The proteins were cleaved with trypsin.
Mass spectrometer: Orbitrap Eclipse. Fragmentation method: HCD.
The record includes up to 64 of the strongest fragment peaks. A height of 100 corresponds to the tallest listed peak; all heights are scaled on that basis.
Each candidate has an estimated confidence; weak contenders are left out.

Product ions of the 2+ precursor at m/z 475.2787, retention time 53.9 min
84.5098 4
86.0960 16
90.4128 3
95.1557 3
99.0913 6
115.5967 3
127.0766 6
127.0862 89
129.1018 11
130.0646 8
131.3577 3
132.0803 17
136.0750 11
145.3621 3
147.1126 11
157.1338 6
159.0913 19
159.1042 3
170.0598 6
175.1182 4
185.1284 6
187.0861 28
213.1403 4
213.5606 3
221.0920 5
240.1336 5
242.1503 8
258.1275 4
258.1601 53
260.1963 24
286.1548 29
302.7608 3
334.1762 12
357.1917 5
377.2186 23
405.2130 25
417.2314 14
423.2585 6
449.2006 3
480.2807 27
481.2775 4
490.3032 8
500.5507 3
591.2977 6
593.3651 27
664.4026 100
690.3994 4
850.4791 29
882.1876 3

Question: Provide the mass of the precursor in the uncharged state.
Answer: That works out to 948.543 Da: (m/z − 1.00728) × 2.

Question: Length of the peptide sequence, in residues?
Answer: 8 amino acid residues.

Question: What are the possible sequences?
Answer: VWAIGYIK (0.99)

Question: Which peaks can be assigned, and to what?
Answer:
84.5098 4 ?
86.0960 16 Imm-L/I
90.4128 3 ?
95.1557 3 ?
99.0913 6 ?
115.5967 3 ?
127.0766 6 ?
127.0862 89 ?
129.1018 11 y1-H2O
130.0646 8 ?
131.3577 3 ?
132.0803 17 ?
136.0750 11 Imm-Y
145.3621 3 ?
147.1126 11 y1
157.1338 6 int AI-CO
159.0913 19 Imm-W
159.1042 3 ?
170.0598 6 ?
175.1182 4 ?
185.1284 6 int AI
187.0861 28 ?
213.1403 4 ?
213.5606 3 ?
221.0920 5 int GY
240.1336 5 ?
242.1503 8 int AIG
258.1275 4 ?
258.1601 53 a2
260.1963 24 y2
286.1548 29 b2
302.7608 3 ?
334.1762 12 int IGY
357.1917 5 b3
377.2186 23 ?
405.2130 25 int AIGY
417.2314 14 y7-NH3²⁺
423.2585 6 y3
449.2006 3 ?
480.2807 27 y4
481.2775 4 ?
490.3032 8 ?
500.5507 3 ?
591.2977 6 ?
593.3651 27 y5
664.4026 100 y6
690.3994 4 ?
850.4791 29 y7
882.1876 3 ?

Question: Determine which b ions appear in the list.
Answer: b2 and b3.

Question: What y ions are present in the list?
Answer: y1, y2, y3, y4, y5, y6 and y7.

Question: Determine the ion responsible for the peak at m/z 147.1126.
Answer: m/z 147.1126: y1, the last residue (K), charge 1+.

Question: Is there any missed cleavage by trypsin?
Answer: There are none.